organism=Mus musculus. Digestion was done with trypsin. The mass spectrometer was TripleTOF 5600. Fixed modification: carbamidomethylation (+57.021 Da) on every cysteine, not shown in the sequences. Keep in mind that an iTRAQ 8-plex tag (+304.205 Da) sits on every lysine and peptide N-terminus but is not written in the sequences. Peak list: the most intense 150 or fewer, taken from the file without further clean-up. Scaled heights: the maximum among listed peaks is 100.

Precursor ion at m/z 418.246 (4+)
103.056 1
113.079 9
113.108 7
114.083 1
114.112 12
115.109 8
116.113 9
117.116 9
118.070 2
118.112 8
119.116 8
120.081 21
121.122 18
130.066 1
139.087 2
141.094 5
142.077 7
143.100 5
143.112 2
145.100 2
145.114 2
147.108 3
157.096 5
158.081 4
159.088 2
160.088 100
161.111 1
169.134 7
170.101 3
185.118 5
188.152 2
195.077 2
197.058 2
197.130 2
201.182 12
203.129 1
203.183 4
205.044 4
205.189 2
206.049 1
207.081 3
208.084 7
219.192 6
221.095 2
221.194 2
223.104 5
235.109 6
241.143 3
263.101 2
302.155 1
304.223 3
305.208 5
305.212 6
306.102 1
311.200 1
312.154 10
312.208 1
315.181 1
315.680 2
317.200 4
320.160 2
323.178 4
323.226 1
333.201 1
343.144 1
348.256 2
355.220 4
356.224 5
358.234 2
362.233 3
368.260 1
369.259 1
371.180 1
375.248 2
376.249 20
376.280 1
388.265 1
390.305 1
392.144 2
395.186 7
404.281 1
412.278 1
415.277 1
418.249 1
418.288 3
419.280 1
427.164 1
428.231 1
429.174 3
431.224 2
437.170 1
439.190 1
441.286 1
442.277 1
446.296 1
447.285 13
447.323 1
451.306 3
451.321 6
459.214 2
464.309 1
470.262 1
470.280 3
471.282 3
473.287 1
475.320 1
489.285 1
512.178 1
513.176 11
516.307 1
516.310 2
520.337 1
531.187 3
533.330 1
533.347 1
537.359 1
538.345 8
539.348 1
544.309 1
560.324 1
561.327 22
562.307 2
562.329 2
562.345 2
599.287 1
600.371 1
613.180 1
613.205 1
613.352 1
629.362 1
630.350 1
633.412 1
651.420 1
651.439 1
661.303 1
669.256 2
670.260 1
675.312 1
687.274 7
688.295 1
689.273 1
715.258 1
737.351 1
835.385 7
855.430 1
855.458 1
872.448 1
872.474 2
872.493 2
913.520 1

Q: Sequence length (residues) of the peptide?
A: The peptide is 10 residues long.

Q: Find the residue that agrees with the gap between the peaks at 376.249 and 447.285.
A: The distance between the peaks is 71.036, which fits the residue mass of alanine (A), 71.037.

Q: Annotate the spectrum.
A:
mz,ion
561.33,b3
376.25,b1
121.12,reporter ion
447.29,b2
114.11,reporter ion
116.11,reporter ion
117.12,reporter ion
538.35,y2
118.11,reporter ion
115.11,reporter ion
119.12,reporter ion
113.11,reporter ion
305.21,whole tag
872.47,b6
562.33,b3 isotope
348.26,a1
533.33,a3
418.25,p(4+)
520.34,y2-18
539.35,y2 isotope
913.52,y5

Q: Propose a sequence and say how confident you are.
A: AANPVDFLSK (0.99)

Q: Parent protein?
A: pre-rRNA 2'-O-ribose RNA methyltransferase FTSJ3 (Ftsj3, Q9DBE9), residues 260 to 269.

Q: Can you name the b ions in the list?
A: b1, b2, b3 and b6.